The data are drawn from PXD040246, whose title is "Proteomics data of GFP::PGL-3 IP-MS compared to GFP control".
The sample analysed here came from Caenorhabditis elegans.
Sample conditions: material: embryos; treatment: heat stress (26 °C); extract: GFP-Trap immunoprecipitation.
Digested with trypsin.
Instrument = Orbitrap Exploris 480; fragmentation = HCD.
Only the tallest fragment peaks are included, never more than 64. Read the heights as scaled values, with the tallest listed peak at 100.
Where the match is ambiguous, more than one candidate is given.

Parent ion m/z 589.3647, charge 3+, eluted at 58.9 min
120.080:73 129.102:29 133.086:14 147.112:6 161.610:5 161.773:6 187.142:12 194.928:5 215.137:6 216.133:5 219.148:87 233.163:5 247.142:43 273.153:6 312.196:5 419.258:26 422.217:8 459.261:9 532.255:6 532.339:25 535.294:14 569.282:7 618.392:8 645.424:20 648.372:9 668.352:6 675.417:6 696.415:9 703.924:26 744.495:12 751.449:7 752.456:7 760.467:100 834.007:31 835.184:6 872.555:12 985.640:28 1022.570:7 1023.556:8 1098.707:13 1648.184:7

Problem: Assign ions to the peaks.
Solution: 120.080 [imm F]; 129.102 [y1-18]; 147.112 [y1]; 216.133 [internal SK]; 219.148 [a2]; 247.142 [b2]; 273.153 [internal GSK]; 419.258 [y4]; 532.339 [y5]; 618.392 [y11(2+)]; 645.424 [y6]; 668.352 [b6]; 675.417 [y12(2+)]; 703.924 [y13(2+)]; 744.495 [y7]; 760.467 [y14(2+)]; 834.007 [y15(2+)]; 872.555 [y8]; 985.640 [y9]; 1022.570 [b9]; 1098.707 [y10]

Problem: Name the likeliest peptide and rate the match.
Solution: {"VFLGNHIIQVLLGSKK": "90%"}

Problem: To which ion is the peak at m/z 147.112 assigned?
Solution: The ion observed at m/z 147.112 is y1. It represents the last residue (K), charge 1+.